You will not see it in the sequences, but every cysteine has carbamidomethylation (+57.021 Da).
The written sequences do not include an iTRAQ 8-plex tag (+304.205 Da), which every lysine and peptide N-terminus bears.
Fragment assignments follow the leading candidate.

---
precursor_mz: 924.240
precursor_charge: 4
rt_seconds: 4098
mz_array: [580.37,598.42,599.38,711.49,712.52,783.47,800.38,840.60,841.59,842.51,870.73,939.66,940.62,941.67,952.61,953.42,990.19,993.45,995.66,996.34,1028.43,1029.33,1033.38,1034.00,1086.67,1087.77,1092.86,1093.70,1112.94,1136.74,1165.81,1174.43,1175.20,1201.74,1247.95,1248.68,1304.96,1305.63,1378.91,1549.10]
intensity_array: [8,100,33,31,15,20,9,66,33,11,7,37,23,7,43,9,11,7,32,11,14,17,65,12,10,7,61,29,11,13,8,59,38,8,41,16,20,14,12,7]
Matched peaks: 598.42 y6 | 711.49 y7 | 840.60 y8 | 939.66 y9 | 1086.67 y10 | 580.37 b2 | 993.45 b15^2 | 1028.43 b16^2 | 1092.86 b17^2 | 1174.43 b18^2 | 1247.95 b19^2 | 1304.96 b20^2 | 599.38 y6 iso1 | 712.52 y7 iso1 | 841.59 y8 iso1 | 940.62 y9 iso1 | 1087.77 y10 iso1
Best candidate: FQPALLDLSTVEDHNAQYFNFVELPAAALR
Certainty: probable
Alternatives: -
Explained intensity: 58% | Backbone bonds with an ion: 11 of 29 | Protein match: Protein O-linked-mannose beta-1,4-N-acetylglucosaminyltransferase 2 (Pomgnt2, Q5NDF0) | Position in protein: 112-141 | Stretches of unproven order: F1-Q2, P3-N15, P25-R30

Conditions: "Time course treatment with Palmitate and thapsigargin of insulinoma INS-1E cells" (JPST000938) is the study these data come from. The sample is from Rattus rattus. Experimental condition: material: INS-1E insulinoma cells; strain: INS-1E. The peptides come from proteins digested with trypsin. Setup: LTQ Orbitrap Velos, CID. MS2 resolution: low (0.5 m/z tolerance).